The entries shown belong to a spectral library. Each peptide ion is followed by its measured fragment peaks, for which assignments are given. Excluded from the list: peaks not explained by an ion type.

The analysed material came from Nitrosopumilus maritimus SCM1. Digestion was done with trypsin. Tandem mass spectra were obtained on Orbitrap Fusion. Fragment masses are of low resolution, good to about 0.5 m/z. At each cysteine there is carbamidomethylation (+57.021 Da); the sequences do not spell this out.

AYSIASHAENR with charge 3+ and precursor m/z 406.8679
110.2 12 immonium H
136.1 100 immonium Y
157.2 3 y1-H2O
175.2 11 y1
207.2 69 a2
235.2 11 b2
272.2 12 y2-NH3
289.2 21 y2
313.7 30 y5++
322.2 3 b3
357.3 21 y6++
418.3 11 y3
449.3 5 y8++
472.3 3 y4-NH3
489.3 45 y4
490.3 10 y4 M+1
492.8 13 y9++
626.4 22 y5
627.4 8 y5 M+1
695.4 3 y6-H2O
696.4 4 y6-NH3
713.4 31 y6
714.4 13 y6 M+1
766.4 5 y7-H2O
767.4 5 y7-NH3
784.4 57 y7
785.4 27 y7 M+1
Probability: 99%

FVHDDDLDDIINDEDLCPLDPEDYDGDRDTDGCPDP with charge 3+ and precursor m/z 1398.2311
231.0 15 y2
328.2 100 y3
488.2 15 y4
660.3 10 y6
729.3 11 b6
764.8 11 b13++
842.3 14 b7
886.9 15 b15++
912.3 36 y16++
957.5 16 b8
1017.4 34 y18-H2O++
1032.5 10 y9
1072.5 36 b9
1073.5 24 b9 M+1
1074.9 37 y19++
1155.0 12 y20++
1185.5 59 b10 or b20++
1204.5 31 y11
1205.5 12 y11 M+1
1280.5 10 b11-H2O
1298.6 35 b11 or b22++
1319.5 10 y12
1823.7 27 y16
1884.9 18 b16
Probability: 99%

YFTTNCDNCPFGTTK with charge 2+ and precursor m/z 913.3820
147.1 13 y1
248.1 23 y2
283.2 85 a2
311.2 44 b2
349.2 18 y3
388.3 10 y4-H2O
394.2 15 b3-H2O
406.2 35 y4
407.2 11 y4 M+1
412.2 16 b3
627.3 12 b5
632.3 18 y6-H2O
650.4 100 y6
651.4 23 y6 M+1
707.8 9 y12++
792.4 11 y7-H2O
810.4 32 y7
811.4 13 y7 M+1
904.4 15 parent-H2O++
924.5 36 y8
925.4 10 y8 M+1
1039.5 45 y9
1040.5 16 y9 M+1
1182.5 11 y10-NH3
1199.5 61 y10
1200.5 23 y10 M+1
1256.6 11 b10-NH3
1313.6 62 y11
1314.6 16 y11 M+1
1397.6 10 y12-NH3
1414.7 45 y12
1415.7 16 y12 M+1
1515.7 35 y13
1516.7 20 y13 M+1
Probability: 99%

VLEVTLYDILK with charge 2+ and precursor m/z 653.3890
147.1 8 y1
185.2 98 a2
213.1 73 b2
243.2 20 y2-NH3
260.2 11 y2
314.2 7 a3
342.2 51 b3
373.3 13 y3
488.4 12 y4
524.4 15 b5-H2O
538.3 6 y9-H2O++
764.6 29 y6
765.5 10 y6 M+1
865.6 65 y7
866.6 42 y7 M+1
964.6 51 y8
965.6 28 y8 M+1
1075.7 16 y9-H2O
1093.7 100 y9
1094.6 57 y9 M+1
1206.8 14 y10
1207.8 7 y10 M+1
Probability: 99%

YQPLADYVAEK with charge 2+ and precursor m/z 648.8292
129.2 8 y1-H2O
147.1 7 y1
258.2 8 y2-H2O
264.1 3 a2
275.2 20 b2-NH3
292.2 34 b2
347.3 5 y3
389.2 3 b3
428.3 10 y4-H2O
446.3 5 y4
503.3 20 y9++
609.4 11 y5
724.5 6 y6
795.4 20 y7
796.5 9 y7 M+1
908.6 9 y8
909.6 6 y8 M+1
1005.6 100 y9
1006.6 56 y9 M+1
Probability: 99%